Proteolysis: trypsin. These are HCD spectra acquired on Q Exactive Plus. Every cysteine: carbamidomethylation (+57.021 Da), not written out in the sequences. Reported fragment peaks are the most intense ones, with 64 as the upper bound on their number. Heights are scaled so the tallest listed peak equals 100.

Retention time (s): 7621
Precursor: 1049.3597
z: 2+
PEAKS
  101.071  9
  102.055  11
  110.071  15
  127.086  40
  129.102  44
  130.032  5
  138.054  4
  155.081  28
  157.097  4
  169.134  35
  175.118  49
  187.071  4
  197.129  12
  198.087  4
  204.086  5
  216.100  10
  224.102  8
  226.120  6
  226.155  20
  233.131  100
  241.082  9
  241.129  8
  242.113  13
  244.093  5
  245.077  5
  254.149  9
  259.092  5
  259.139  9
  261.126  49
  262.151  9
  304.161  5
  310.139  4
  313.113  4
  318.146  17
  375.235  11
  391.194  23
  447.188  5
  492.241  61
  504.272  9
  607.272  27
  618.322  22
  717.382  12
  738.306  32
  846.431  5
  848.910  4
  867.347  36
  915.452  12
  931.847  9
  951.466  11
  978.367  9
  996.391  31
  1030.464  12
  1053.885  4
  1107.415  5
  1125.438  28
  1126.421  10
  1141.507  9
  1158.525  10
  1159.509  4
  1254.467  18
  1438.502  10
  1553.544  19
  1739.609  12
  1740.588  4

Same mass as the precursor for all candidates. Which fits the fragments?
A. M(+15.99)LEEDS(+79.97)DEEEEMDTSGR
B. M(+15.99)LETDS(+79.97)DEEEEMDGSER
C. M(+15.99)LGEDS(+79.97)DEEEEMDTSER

Final answer: C, M(+15.99)LGEDS(+79.97)DEEEEMDTSER.

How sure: confident
Annotated peaks: 175.118 y1+ | 304.161 y2+ | 391.194 y3+ | 492.241 y4+ | 607.272 y5+ | 738.306 y6+ | 867.347 y7+ | 996.391 y8+ | 1125.438 y9+ | 1254.467 y10+ | 261.126 b2+ | 318.146 b3+ | 447.188 b4+ | 978.367 y8-H2O+ | 1107.415 y9-H2O+ | 1553.544 y13-H3PO4+ | 1739.609 y15-H3PO4+ | 197.129 b2-CH4SO+ | 254.149 b3-CH4SO+ | 233.131 a2+ | 187.071 int. GE | 241.082 int. EE-H2O | 245.077 int. ED | 259.092 int. EE | 102.055 imm. E